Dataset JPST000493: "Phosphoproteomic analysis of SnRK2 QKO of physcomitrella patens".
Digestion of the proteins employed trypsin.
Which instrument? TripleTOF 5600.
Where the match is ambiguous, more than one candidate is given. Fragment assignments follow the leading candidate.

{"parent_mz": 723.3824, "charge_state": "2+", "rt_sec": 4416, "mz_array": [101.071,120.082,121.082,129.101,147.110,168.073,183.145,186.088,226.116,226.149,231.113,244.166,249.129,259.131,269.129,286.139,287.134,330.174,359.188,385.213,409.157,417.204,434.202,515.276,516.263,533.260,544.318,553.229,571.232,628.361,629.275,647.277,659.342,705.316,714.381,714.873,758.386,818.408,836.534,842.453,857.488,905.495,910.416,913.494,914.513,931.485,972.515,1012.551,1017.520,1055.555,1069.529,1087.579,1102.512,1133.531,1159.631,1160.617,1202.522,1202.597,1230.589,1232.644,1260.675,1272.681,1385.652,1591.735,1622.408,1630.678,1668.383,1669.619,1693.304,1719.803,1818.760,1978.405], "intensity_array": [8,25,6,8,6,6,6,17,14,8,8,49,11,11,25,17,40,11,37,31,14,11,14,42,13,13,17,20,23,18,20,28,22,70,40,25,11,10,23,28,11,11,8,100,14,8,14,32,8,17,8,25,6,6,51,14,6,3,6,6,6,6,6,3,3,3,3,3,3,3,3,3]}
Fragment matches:
ion	m/z
y1	147.11
y2	244.17
y3	359.19
y5	515.28
y6	628.36
y8	842.45
y9	913.49
y10	1012.55
y11	1159.63
y12	1260.68
b2	186.09
b3	287.13
b4	434.20
b5	533.26
b8	818.41
b9	931.49
b11	1087.58
b12	1202.60
y1-H2O	129.10
b2-H2O	168.07
b3-H2O	269.13
precursor-H2O^2	714.38
precursor-NH3^2	714.87
internal VAD	286.14
immonium F	120.08
Rank 1: ANTFVADVIGVDPK [firm, 99%]
Error: -4.1 ppm | Share of listed intensity explained: 54% | Cleavages seen: 10 of 13 | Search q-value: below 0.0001 | Neutral mass: 1444.750 Da | Stretches of unproven order: A1-N2, D7-V8, G10-V11